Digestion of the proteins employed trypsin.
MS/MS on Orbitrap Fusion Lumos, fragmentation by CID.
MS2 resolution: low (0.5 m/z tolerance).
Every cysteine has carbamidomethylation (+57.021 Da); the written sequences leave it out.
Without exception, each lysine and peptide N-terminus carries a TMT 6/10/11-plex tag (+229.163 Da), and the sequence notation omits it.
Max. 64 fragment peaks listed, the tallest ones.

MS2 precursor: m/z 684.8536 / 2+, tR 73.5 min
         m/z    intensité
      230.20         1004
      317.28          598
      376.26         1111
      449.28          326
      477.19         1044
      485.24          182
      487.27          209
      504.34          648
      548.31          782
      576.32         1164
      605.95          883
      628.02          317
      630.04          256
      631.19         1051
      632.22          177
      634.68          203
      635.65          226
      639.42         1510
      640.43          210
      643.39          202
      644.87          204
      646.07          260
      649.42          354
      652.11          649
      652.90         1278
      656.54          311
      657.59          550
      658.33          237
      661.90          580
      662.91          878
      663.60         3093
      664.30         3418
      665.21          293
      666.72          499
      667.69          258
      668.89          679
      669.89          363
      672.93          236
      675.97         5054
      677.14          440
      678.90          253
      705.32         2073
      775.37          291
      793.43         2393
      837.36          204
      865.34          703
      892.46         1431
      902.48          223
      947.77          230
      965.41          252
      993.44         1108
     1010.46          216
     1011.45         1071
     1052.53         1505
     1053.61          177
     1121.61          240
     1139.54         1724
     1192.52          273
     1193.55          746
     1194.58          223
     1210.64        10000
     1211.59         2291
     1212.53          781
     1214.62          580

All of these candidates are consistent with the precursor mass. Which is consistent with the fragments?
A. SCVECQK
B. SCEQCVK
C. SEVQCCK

Which one? A, SCVECQK.

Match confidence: high, 99%
Peak labels:
| m/z | ion |
|---|---|
| 317.28 | b1 |
| 376.26 | y1 |
| 449.28 | a2 |
| 477.19 | b2 |
| 487.27 | y2-NH3 |
| 504.34 | y2 |
| 548.31 | a3 |
| 576.32 | b3 |
| 664.30 | y3 |
| 665.21 | y3 M+1 |
| 675.97 | precursor-H2O++ |
| 705.32 | b4 |
| 775.37 | y4-H2O |
| 793.43 | y4 |
| 837.36 | a5 |
| 865.34 | b5 |
| 892.46 | y5 |
| 965.41 | a6 |
| 993.44 | b6 |
| 1052.53 | y6 |
| 1053.61 | y6 M+1 |